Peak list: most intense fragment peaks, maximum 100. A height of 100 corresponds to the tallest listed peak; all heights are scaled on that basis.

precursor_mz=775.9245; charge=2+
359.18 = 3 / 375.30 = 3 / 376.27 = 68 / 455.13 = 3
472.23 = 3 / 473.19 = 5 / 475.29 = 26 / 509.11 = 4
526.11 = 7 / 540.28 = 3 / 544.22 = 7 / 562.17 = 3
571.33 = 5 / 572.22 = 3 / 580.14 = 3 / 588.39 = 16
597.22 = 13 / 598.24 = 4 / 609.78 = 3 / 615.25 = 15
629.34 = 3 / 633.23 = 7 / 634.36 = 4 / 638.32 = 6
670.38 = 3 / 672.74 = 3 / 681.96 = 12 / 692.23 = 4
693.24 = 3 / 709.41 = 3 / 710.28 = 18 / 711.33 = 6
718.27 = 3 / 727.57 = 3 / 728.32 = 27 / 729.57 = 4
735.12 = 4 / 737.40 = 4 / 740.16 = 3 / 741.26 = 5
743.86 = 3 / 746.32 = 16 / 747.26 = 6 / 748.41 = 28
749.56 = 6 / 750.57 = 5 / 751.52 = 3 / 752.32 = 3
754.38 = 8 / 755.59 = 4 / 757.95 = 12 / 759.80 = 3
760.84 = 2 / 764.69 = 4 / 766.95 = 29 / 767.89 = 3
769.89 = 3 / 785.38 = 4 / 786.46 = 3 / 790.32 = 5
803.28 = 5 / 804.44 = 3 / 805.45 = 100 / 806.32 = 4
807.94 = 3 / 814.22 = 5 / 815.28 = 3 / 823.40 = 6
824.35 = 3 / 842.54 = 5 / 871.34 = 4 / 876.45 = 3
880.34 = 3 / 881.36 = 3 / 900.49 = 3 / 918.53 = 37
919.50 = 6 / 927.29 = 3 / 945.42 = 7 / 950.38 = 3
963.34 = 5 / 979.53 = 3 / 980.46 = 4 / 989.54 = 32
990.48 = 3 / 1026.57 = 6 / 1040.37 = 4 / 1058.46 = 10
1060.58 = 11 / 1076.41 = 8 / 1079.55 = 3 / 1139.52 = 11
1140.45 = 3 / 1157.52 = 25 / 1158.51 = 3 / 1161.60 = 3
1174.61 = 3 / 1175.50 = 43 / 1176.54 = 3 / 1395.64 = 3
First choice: STSGGTAALGC(cam)LVK(tmt)
Confidence: 99%
PTMs: carbamidomethylation on C11 and a TMT 6/10/11-plex tag on K14 | Formula: C62[13C]4H116N17[15N]O22S | Order not fixed by the main ion series: S1-T2, S3-G5
Annotation: 376.27 [y(1)+] | 475.29 [y(2)+] | 588.39 [y(3)+] | 748.41 [y(4)+] | 805.45 [y(5)+] | 918.53 [y(6)+] | 989.54 [y(7)+] | 1060.58 [y(8)+] | 1161.60 [y(9)+] | 681.96 [y(12)++] | 562.17 [b(7)+] | 633.23 [b(8)+] | 746.32 [b(9)+] | 803.28 [b(10)+] | 963.34 [b(11)+] | 1076.41 [b(12)+] | 1175.50 [b(13)+] | 359.18 [y(1)-NH3+] | 571.33 [y(3)-NH3+] | 900.49 [y(6)-H2O+] | 473.19 [b(6)-H2O+] | 544.22 [b(7)-H2O+] | 615.25 [b(8)-H2O+] | 728.32 [b(9)-H2O+] | 785.38 [b(10)-H2O+] | 945.42 [b(11)-H2O+] | 1058.46 [b(12)-H2O+] | 1157.52 [b(13)-H2O+] | 766.95 [parent-H2O++] | 634.36 [b(8)+ isotope] | 747.26 [b(9)+ isotope] | 749.56 [y(4)+ isotope] | 804.44 [b(10)+ isotope] | 806.32 [y(5)+ isotope] | 919.50 [y(6)+ isotope] | 990.48 [y(7)+ isotope] | 1158.51 [b(13)-H2O+ isotope] | 1176.54 [b(13)+ isotope]

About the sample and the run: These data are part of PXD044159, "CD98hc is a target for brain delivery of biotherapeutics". The sample comes from Homo sapiens. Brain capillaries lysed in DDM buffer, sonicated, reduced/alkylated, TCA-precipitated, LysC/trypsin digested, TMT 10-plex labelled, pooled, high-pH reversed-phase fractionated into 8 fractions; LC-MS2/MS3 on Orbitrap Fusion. Proteolytic enzyme: trypsin. Spectra were acquired by CID fragmentation; the instrument was Orbitrap Fusion. Low-resolution MS/MS; allow 0.5 m/z on fragment masses.